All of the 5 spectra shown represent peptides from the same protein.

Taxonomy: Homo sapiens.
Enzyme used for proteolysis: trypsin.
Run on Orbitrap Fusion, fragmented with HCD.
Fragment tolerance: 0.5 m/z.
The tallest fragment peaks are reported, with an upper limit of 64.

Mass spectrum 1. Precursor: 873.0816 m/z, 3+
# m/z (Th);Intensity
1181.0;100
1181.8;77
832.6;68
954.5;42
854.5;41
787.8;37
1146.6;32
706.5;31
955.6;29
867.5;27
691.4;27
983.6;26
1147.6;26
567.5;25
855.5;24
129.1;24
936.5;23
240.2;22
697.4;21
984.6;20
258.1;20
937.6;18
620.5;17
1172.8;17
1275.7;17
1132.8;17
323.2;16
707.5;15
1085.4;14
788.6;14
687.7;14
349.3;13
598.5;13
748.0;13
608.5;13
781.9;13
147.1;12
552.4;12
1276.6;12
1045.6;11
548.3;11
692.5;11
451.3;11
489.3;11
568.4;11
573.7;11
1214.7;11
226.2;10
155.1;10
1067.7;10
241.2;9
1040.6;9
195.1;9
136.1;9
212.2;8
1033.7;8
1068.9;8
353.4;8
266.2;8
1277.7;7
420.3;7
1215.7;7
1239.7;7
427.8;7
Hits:
#1 EQPPRFAQPGSFEYEYAMRWK, probability 99%
Labelled peaks: 147.1 -> y1, 489.3 -> y3, 620.5 -> y4, 691.4 -> y5, 854.5 -> y6, 427.8 -> y6++, 983.6 -> y7, 1146.6 -> y8, 1275.7 -> y9, 832.6 -> y13++, 1181.0 -> y19++, 787.8 -> y19+++, 258.1 -> b2, 608.5 -> b5, 954.5 -> b8, 598.5 -> b11++, 240.2 -> b2-H2O, 936.5 -> b8-H2O, 1033.7 -> b9-H2O, 867.5 -> precursor-H2O+++, 136.1 -> immonium Y, 692.5 -> y5 iso1, 855.5 -> y6 iso1, 955.6 -> b8 iso1, 984.6 -> y7 iso1, 1147.6 -> y8 iso1, 1276.6 -> y9 iso1

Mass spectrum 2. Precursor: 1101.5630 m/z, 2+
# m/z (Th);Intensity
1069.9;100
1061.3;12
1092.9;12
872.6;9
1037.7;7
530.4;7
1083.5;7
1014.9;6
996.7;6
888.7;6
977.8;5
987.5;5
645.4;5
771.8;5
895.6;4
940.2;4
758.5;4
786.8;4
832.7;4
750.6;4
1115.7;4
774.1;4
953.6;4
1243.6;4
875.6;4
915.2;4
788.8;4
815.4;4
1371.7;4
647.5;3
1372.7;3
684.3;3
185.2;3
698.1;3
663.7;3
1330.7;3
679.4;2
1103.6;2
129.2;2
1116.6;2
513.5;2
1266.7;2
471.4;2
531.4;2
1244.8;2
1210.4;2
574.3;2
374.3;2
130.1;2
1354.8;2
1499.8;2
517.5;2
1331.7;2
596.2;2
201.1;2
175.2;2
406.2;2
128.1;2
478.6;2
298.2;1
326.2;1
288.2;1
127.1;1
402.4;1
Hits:
#1 ALIEM[Oxidation]EKQQQDQVDRNIK, probability 99%
Labelled peaks: 374.3 -> y3, 530.4 -> y4, 645.4 -> y5, 872.6 -> y7, 987.5 -> y8, 1115.7 -> y9, 1243.6 -> y10, 1371.7 -> y11, 750.6 -> y12++, 888.7 -> y14++, 185.2 -> b2, 574.3 -> b5, 1330.7 -> b11, 129.2 -> y1-H2O, 513.5 -> y4-NH3, 1092.9 -> precursor-H2O++, 531.4 -> y4 iso1, 1116.6 -> y9 iso1, 1244.8 -> y10 iso1, 1331.7 -> b11 iso1, 1372.7 -> y11 iso1

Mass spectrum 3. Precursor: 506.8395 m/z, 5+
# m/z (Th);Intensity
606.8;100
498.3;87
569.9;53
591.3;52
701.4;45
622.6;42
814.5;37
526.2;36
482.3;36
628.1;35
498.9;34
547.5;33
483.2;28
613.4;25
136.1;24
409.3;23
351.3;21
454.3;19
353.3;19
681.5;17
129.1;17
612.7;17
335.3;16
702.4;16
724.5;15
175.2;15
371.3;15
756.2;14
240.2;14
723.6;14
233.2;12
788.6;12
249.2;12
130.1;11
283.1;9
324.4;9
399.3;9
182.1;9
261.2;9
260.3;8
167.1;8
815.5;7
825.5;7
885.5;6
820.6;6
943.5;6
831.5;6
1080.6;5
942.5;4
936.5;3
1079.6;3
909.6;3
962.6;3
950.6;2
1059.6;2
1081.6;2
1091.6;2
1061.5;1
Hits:
#1 EKLEMEMEAARHEHQVM[Oxidation]LM[Oxidation]R, probability 98%
Labelled peaks: 175.2 -> y1, 681.5 -> y5, 606.8 -> y9++, 756.2 -> y12++, 820.6 -> y13++, 547.5 -> y13+++, 591.3 -> y14+++, 950.6 -> y15++, 1080.6 -> y17++, 371.3 -> b3, 1091.6 -> b9, 240.2 -> b2-H2O, 353.3 -> b3-H2O, 482.3 -> b4-H2O, 613.4 -> b5-H2O

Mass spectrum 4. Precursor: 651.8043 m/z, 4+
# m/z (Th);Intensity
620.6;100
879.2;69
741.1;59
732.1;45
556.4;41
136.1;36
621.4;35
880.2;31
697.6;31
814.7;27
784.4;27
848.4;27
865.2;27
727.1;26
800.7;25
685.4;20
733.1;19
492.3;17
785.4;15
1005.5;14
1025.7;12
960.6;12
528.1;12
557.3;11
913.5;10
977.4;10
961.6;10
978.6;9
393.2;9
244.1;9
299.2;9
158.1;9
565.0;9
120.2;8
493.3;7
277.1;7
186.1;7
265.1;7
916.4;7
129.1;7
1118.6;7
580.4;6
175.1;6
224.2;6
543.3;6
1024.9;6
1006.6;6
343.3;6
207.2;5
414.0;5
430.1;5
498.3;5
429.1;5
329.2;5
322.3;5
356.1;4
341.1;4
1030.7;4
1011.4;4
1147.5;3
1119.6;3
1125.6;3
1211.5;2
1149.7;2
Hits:
#1 EREQPPRFAQPGSFEYEYAM[Oxidation]R, probability 99%
Labelled peaks: 175.1 -> y1, 322.3 -> y2, 393.2 -> y3, 556.4 -> y4, 685.4 -> y5, 343.3 -> y5++, 848.4 -> y6, 977.4 -> y7, 1211.5 -> y9, 543.3 -> b4, 620.6 -> b10++, 697.6 -> b12++, 741.1 -> b13++, 814.7 -> b14++, 879.2 -> b15++, 960.6 -> b16++, 1024.9 -> b17++, 158.1 -> y1-NH3, 732.1 -> b13-H2O++, 120.2 -> immonium F, 136.1 -> immonium Y, 557.3 -> y4 iso1

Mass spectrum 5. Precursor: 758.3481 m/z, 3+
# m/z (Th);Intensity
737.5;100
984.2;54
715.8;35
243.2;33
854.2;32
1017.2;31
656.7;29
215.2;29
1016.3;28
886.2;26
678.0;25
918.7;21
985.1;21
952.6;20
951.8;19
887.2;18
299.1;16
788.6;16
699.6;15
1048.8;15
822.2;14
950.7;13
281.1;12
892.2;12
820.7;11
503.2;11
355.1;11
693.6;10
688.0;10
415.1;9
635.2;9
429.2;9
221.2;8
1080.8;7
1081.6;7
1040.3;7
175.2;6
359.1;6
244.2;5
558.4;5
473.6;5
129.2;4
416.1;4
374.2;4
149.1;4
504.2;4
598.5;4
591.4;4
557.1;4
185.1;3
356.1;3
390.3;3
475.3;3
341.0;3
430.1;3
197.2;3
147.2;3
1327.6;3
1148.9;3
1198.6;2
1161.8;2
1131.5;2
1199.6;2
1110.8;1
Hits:
#1 LEMEMEAARHEHQVM[Oxidation]LM[Oxidation]R, probability 90%
#2 LEMEM[Oxidation]EAARHEHQVM[Oxidation]LMR, probability 5%
These differ only in where the modification sits.
Labelled peaks (first sequence): 175.2 -> y1, 820.7 -> y13++, 886.2 -> y14++, 950.7 -> y15++, 1016.3 -> y16++, 678.0 -> y16+++, 1080.8 -> y17++, 243.2 -> b2, 374.2 -> b3, 503.2 -> b4, 1198.6 -> b10, 1327.6 -> b11, 215.2 -> a2, 504.2 -> b4 iso1, 1199.6 -> b10 iso1

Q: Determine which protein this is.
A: Non-POU domain-containing octamer-binding protein (NONO, Q15233).

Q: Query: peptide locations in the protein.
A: EREQPPRFAQPGSFEYEYAMR (250-270), EQPPRFAQPGSFEYEYAMRWK (252-272), ALIEMEKQQQDQVDRNIK (273-290), EKLEMEMEAARHEHQVMLMR (294-313), LEMEMEAARHEHQVMLMR (296-313).

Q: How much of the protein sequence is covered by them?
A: 61 of its 471 residues (13%).